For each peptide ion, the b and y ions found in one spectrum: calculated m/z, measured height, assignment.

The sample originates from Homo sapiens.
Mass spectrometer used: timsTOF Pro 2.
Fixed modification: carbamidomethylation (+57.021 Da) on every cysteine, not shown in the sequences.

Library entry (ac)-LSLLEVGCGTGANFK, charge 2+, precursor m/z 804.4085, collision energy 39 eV
243.134  51 b2+
356.218  100 b3+
469.302  79 b4+
1139.515  76 y11+
1252.599  26 y12+
1365.683  46 y13+

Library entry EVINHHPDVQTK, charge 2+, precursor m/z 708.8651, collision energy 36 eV
248.160  51 y2+
456.245  80 b4+
475.287  89 y4+
593.304  68 b5+
687.367  57 y6+
730.363  100 b6+
824.426  52 y7+
942.443  35 b8+
961.485  22 y8+
1041.511  30 b9+
1075.528  76 y9+

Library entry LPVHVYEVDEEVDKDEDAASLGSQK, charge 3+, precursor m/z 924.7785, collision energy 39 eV
447.271  85 b4+
532.309  57 y5+
619.341  54 y6+
624.807  38 y12++
731.855  57 y14++
761.415  50 y8+
838.446  54 b7+
876.442  54 y9+
937.514  15 b8+
967.945  81 y18++
1005.485  6 y10+
1032.466  59 y19++
1052.541  100 b9+
1077.497  51 b19++
1113.998  43 y20++
1120.512  66 y11+
1163.532  91 y21++
1330.122  40 y24++

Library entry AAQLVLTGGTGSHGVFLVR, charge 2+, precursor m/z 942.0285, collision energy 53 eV
271.140  30 b3+
274.187  18 y2+
384.224  43 b4+
387.271  25 y3+
483.293  100 b5+
534.340  28 y4+
596.377  61 b6+
633.408  29 y5+
690.430  47 y6+
811.467  22 b9+
827.489  23 y7+
971.542  19 y9+
1072.590  35 y10+
1129.611  24 y11+
1186.633  51 y12+
1193.627  15 b13+
1287.680  41 y13+
1400.765  4 y14+
1499.833  33 y15+

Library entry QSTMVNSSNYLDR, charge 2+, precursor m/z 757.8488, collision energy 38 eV
317.146  63 b3+
448.186  39 b4+
566.293  86 y4+
661.297  59 b6+
767.368  100 y6+
854.400  63 y7+
968.443  86 y8+
1067.512  31 y9+
1198.552  33 y10+
1299.600  40 y11+

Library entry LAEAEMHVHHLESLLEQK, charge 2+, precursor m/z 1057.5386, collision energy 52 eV
275.171  24 y2+
404.214  100 y3+
517.298  41 y4+
630.382  84 y5+
717.414  73 y6+
782.350  68 b7+
881.419  30 b8+
1018.477  71 b9+
1096.600  52 y9+
1233.659  8 y10+
1332.727  34 y11+

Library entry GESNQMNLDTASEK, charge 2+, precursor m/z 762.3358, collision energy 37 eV
363.187  59 y3+
388.146  18 b4+
516.205  38 b5+
535.272  100 y5+
650.299  82 y6+
761.288  72 b7+
763.383  41 y7+
877.426  95 y8+
1008.467  30 y9+
1337.600  46 y12+

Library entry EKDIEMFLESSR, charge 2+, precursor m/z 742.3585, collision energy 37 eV
373.172  100 b3+
591.310  48 y5+
615.298  58 b5+
738.378  69 y6+
869.419  80 y7+
998.461  32 y8+
1111.545  42 y9+
1226.572  50 y10+

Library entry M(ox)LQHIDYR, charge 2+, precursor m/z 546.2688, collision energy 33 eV
338.182  82 y2+
389.185  46 b3+
453.209  71 y3+
566.293  35 y4+
703.352  100 y5+
754.355  41 b6+
831.411  88 y6+
944.495  36 y7+

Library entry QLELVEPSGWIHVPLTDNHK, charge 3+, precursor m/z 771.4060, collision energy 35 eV
371.193  44 b3+
412.717  37 y7++
484.277  73 b4+
583.345  63 b5+
587.322  85 y10++
614.289  42 y5+
695.362  30 b12++
712.388  33 b6+
800.915  100 y14++
824.426  84 y7+
865.436  49 y15++
914.971  38 y16++
923.495  54 y8+
971.513  51 y17++
1036.034  29 y18++
1060.553  20 y9+

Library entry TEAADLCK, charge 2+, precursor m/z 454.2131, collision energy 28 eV
231.098  9 b2+
302.135  23 b3+
307.143  33 y2+
420.228  14 y3+
535.254  40 y4+
606.292  21 y5+
677.329  100 y6+
806.371  14 y7+

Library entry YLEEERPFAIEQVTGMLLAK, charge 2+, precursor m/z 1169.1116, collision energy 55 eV
277.155  100 b2+
331.234  94 y3+
444.318  27 y4+
632.380  50 y6+
733.428  54 y7+
820.384  76 b6+
1064.505  54 b8+
1089.597  61 y10+
1135.542  68 b9+
1248.626  45 b10+
1505.727  44 b12+